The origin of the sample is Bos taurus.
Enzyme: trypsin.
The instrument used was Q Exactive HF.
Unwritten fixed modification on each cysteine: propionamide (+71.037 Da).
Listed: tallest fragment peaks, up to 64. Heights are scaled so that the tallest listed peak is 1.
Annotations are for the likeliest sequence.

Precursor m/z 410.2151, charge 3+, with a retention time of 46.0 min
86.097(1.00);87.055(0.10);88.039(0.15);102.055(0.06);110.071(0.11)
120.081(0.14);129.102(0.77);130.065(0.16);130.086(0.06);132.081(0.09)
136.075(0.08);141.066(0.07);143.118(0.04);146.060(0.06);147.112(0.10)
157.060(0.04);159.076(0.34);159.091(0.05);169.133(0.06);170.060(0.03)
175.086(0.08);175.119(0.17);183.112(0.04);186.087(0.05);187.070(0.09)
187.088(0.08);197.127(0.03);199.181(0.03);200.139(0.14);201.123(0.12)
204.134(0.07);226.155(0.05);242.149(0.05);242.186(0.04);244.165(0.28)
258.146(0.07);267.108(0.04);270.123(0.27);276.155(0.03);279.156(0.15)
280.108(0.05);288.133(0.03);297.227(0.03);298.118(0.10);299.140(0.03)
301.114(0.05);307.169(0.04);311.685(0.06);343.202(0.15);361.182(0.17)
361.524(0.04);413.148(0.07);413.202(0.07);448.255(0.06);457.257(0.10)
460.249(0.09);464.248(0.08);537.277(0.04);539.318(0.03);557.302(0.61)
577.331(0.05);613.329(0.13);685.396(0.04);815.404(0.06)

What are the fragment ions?
y1 175.119
y3 361.182
y4 460.249
y5 557.302
y5^2 279.156
y6 685.396
y6^2 343.202
y8^2 457.257
y8-H2O^2 448.255
b2-H2O 298.118
b3-H2O 413.148
a1 102.055
a2 288.133
imm(L/I) 86.097
imm(D) 88.039
imm(W) 159.091

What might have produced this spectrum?
EWDLKPVADR
Est. probability: 99%